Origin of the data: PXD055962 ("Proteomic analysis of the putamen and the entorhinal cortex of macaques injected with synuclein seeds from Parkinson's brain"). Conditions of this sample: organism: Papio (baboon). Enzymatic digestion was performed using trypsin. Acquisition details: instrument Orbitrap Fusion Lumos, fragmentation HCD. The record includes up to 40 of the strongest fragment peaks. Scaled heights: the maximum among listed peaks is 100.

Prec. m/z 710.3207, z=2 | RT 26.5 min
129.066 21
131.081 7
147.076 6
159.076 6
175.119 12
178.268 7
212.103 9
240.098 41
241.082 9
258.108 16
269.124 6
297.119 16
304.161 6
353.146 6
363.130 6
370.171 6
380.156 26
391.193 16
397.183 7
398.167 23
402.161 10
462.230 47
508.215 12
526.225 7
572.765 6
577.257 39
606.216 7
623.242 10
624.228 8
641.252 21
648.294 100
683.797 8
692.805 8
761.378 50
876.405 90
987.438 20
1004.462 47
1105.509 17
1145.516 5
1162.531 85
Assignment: EQGTQDIADASER (prob. 99%)
Modifications: none; Molecular formula: C55H90N18O26; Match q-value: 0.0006; From protein: Neurocan core protein (NCAN, A0A0A0MXI6); Protein positions: 23-35; Cleavage: one end was not made by the enzyme; Stretches of unproven order: E1-Q2
Fragment assignments: 131.081 GT-CO internal | 159.076 GT internal | 175.119 y1 | 240.098 b2-H2O | 241.082 b2-NH3 | 258.108 b2 | 297.119 b3-H2O | 304.161 y2 | 391.193 y3 | 398.167 b4-H2O | 402.161 GTQD internal | 462.230 y4 | 526.225 b5-H2O | 572.765 y11-H2O²⁺ | 577.257 y5 | 641.252 b6-H2O | 648.294 y6 | 761.378 y7 | 876.405 y8 | 987.438 y9-NH3 | 1004.462 y9 | 1105.509 y10 | 1145.516 y11-NH3 | 1162.531 y11